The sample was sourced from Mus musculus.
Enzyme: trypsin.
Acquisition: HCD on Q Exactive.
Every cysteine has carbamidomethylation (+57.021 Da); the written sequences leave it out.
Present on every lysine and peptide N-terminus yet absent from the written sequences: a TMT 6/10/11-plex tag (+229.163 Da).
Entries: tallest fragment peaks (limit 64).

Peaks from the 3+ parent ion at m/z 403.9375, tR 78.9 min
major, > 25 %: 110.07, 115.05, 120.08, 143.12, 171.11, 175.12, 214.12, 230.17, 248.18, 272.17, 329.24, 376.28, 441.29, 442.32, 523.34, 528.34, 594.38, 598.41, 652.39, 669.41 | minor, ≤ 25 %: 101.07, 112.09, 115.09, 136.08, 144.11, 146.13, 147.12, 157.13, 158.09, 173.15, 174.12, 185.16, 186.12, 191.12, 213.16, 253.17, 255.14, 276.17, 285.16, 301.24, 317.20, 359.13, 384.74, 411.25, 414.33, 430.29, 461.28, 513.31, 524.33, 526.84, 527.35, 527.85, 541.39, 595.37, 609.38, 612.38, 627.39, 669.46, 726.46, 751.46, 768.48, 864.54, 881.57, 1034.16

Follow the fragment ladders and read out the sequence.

The precursor at m/z 403.9375 with charge 3+ has a neutral mass of 1208.791 Da.

The y series goes from the C-terminus, and its starting value is water plus a proton (19.018):
y1 175.12: +156.10 = R
y2 272.17: +97.05 = P
y? 669.41: +397.24 = residues left unassigned
y? 768.48: +99.07 = V
y? 881.57: +113.09 = L/I
From the final y ion to the whole peptide (MH+): 328.23 = V with the terminal +229.16

From a start of one proton (1.007), the b ions read from the N-terminal end:
b1 329.24: +328.23 = V with the terminal +229.16
b2 442.32: +113.08 = L/I
b3 541.39: +99.07 = V
b4 598.41: +57.02 = G

From b 598.41, y 272.17 and the neutral mass: 340.23 = residues left unassigned

Combined: VLVG<340.23>PR. These steps give only the mass of each gap. L is written for L/I.

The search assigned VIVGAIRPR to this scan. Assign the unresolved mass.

Gap 340.23 -> AIR (340.222)
The whole peptide comes to 1208.792 Da, against 1208.791 measured.

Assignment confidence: 99%
Marked peaks:
112.09 immonium R-NH3
158.09 y1-NH3
175.12 y1
230.17 cleaved tag
255.14 y2-NH3
272.17 y2
301.24 a1
329.24 b1
384.74 y7++
411.25 y3-NH3
414.33 a2
441.29 y8++
442.32 b2
523.34 y4-H2O
524.33 y4-NH3
541.39 b3
595.37 y5-NH3
598.41 b4
652.39 y6-NH3
669.41 y6
751.46 y7-NH3
768.48 y7
864.54 y8-NH3
881.57 y8